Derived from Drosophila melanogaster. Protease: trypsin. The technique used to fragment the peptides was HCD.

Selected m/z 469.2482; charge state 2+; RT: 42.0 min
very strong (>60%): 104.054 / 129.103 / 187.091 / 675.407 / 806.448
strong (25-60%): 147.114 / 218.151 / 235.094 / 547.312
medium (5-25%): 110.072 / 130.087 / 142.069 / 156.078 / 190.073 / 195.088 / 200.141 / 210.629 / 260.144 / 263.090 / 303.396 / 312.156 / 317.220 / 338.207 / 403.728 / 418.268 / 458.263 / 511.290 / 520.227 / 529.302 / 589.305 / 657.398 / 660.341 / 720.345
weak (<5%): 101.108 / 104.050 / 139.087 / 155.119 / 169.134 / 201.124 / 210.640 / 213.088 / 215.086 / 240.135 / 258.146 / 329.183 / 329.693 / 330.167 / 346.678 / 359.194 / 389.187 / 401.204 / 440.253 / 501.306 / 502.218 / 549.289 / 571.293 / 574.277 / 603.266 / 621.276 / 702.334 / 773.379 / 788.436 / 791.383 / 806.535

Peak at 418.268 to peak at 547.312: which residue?
The distance between the peaks is 129.044, which fits the residue mass of glutamate (E), 129.043.

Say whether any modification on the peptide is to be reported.
No.

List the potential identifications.
- MMKETVAK (prob. 99%)

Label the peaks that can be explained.
101.108 immonium K | 104.054 immonium M | 129.103 y1-H2O | 130.087 y1-NH3 | 147.114 y1 | 200.141 y2-H2O | 201.124 y2-NH3 | 218.151 y2 | 235.094 a2 | 240.135 int KE-H2O | 258.146 int KE | 260.144 int MK | 263.090 b2 | 312.156 int ETV-H2O | 317.220 y3 | 329.693 y6-NH3^2+ | 330.167 int ETV | 338.207 y6^2+ | 359.194 int KET | 389.187 int MKE | 401.204 int ETVA | 403.728 y7^2+ | 418.268 y4 | 458.263 int KETV | 502.218 b4-H2O | 520.227 b4 | 529.302 y5-H2O | 547.312 y5 | 603.266 b5-H2O | 621.276 b5 | 657.398 y6-H2O | 675.407 y6 | 702.334 b6-H2O | 720.345 b6 | 773.379 b7-H2O | 788.436 y7-H2O | 791.383 b7 | 806.448 y7

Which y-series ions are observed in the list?
y1, y2, y3, y4, y5, y6 and y7.

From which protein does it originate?
Short/branched chain specific acyl-CoA dehydrogenase, mitochondrial (CG3902, Q95U46), residues 43 to 50; it is shared, with other genes numbering 1.

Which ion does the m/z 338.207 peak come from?
The peak at m/z 338.207 is y6^2+: the last 6 residues (KETVAK), charge 2+.

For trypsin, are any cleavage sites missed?
The chain stayed uncut after K3, which makes 1.